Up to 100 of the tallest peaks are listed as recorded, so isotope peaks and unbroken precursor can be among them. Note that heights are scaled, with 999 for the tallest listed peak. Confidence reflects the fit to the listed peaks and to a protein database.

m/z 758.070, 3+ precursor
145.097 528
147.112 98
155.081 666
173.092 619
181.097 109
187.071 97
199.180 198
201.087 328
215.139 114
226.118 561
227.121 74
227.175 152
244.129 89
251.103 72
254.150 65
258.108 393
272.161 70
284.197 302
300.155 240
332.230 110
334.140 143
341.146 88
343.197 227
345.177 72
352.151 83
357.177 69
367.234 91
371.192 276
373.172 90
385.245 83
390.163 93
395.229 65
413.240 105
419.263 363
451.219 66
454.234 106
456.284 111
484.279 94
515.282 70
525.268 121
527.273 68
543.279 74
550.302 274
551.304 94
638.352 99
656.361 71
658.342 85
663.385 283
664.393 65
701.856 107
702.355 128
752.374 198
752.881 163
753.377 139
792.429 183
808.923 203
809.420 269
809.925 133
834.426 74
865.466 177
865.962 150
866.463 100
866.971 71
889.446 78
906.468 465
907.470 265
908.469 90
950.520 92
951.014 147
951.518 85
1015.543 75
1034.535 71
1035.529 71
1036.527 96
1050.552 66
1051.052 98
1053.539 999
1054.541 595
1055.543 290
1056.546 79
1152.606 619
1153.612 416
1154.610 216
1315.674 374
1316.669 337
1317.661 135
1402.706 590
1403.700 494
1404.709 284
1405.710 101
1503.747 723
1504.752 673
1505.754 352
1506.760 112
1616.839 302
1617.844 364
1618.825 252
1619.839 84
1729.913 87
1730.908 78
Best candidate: ATAEGLILTSYVFNELMSGKK
Est. probability: 0.99
Next best: none found
Modified residues: none | Molecular formula: C102H166N24O32S | Matched intensity: 91% | Bonds covered: 17 of 20 | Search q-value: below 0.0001 | Source protein: Probable cytosol aminopeptidase (pepA, Q6MH10) | Neutral mass: 2271.188 Da | Residues the ladder does not order: A1-T2, G5-L6, G19-K20
Peak identities: 145.097 a2; 147.112 y1; 155.081 b2-H2O; 173.092 b2; 187.071 internal EG; 199.180 internal LI-CO; 201.087 internal AE; 215.139 internal LT; 226.118 b3-H2O; 227.121 b3-H2O 13C; 227.175 internal LI; 244.129 b3; 251.103 internal SY; 258.108 internal AEG; 284.197 internal GLI; 300.155 internal EGL; 332.230 y3; 334.140 internal TSY-H2O; 345.177 a4; 352.151 internal TSY; 357.177 internal NEL; 371.192 internal AEGL; 373.172 b4; 413.240 internal EGLI; 419.263 y4; 451.219 internal TSYV; 515.282 a6; 525.268 b6-H2O; 527.273 y9++; 543.279 b6; 550.302 y5; 551.304 y5 13C; 638.352 b7-H2O; 656.361 b7; 658.342 y11++; 663.385 y6; 664.393 y6 13C; 701.856 y12++; 702.355 y12++ 13C; 752.374 y13++; 752.881 y13++ 13C; 753.377 y13++ 13C2; 792.429 y7; 808.923 y14++; 809.420 y14++ 13C; 809.925 y14++ 13C2; 865.466 y15++; 865.962 y15++ 13C; 866.463 y15++ 13C2; 866.971 y15++ 13C3; 889.446 y8-NH3; 906.468 y8; 907.470 y8 13C; 908.469 y8 13C2; 950.520 y17++; 951.014 y17++ 13C; 951.518 y17++ 13C2; 1036.527 y9-NH3; 1050.552 y19++; 1051.052 y19++ 13C; 1053.539 y9; 1054.541 y9 13C; 1055.543 y9 13C2; 1056.546 y9 13C3; 1152.606 y10; 1153.612 y10 13C; 1154.610 y10 13C2; 1315.674 y11; 1316.669 y11 13C; 1317.661 y11 13C2; 1402.706 y12; 1403.700 y12 13C; 1404.709 y12 13C2; 1405.710 y12 13C3; 1503.747 y13; 1504.752 y13 13C; 1505.754 y13 13C2; 1506.760 y13 13C3; 1616.839 y14; 1617.844 y14 13C; 1729.913 y15; 1730.908 y15 13C

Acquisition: The sample: organism: Bdellovibrio bacteriovorus; material: cells; extract: whole cell extract; method: Q Exactive, HCD, 120 min gradient. For digestion, trypsin was used. Frag. method: HCD.